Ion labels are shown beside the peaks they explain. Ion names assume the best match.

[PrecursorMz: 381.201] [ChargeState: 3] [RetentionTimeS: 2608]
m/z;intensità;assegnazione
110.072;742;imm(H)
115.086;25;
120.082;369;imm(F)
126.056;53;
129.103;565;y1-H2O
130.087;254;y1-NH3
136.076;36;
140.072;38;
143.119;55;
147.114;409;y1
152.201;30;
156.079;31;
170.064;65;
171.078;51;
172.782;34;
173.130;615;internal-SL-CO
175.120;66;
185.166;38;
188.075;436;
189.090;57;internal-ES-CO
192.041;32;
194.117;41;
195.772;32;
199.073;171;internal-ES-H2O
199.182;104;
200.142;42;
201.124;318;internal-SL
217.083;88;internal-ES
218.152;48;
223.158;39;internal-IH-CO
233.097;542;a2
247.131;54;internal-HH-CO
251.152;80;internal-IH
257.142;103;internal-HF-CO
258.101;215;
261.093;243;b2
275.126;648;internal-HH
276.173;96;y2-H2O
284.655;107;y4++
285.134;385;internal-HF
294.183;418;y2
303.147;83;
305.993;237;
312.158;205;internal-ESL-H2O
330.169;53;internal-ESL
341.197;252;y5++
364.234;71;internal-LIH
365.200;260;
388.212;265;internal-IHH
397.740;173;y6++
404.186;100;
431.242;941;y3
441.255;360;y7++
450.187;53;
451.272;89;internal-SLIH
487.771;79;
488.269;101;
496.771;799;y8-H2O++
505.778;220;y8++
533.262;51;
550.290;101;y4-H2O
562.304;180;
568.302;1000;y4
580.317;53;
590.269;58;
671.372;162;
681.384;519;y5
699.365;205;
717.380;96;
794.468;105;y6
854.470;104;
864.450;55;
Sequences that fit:
  MESLIHHFK (99%)
Mods: none
Chemical formula: C52H80N14O13S
Share of listed intensity explained: 77%
From protein: NADH dehydrogenase [ubiquinone] iron-sulfur protein 2, mitochondrial (NDUFS2, O75306)
Residues: 375-383
Taxon: Homo sapiens
Precursor neutral mass: 1140.581 Da
Order not shown by the fragments: none

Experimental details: The sample under study is from Homo sapiens. Acquired with HCD fragmentation.